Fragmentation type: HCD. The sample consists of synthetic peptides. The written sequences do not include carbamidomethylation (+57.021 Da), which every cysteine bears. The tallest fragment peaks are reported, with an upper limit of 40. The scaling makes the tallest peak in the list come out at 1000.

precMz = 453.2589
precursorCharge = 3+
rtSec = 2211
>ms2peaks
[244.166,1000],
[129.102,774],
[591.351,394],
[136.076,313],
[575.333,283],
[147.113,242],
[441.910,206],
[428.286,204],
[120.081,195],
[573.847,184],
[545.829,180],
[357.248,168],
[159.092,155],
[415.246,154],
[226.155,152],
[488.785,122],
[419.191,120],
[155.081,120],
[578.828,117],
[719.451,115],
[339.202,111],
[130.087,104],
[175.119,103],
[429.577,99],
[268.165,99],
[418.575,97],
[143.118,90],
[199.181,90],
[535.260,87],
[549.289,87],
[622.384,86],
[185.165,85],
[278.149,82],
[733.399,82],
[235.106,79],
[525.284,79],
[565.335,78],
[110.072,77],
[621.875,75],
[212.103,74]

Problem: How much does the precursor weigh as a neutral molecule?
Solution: It is 1356.755 Da, since (m/z − 1.00728) × 3 gives that value.

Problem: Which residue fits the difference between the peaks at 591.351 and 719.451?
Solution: They sit 128.100 apart, and that matches lysine (K) (residue mass 128.095).

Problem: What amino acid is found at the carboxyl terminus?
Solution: Residue: lysine (K).

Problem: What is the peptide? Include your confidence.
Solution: NPGIAWKYALPK
Probability correct: 0.99
Other contenders: n/a

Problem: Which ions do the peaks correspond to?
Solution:
y(2)+: 244.17
y(1)-H2O+: 129.10
y(5)+: 591.35
immonium Y: 136.08
y(1)+: 147.11
y(4)+: 428.29
y(3)+: 357.25
immonium W: 159.09
y(11)+++: 415.25
y(2)-H2O+: 226.16
y(8)++: 488.79
internal PG: 155.08
y(6)+: 719.45
internal PGIA: 339.20
y(1)-NH3+: 130.09
internal PGI: 268.17
b(10)-NH3++: 549.29
internal YA: 235.11
internal PGIAW: 525.28
b(2)+: 212.10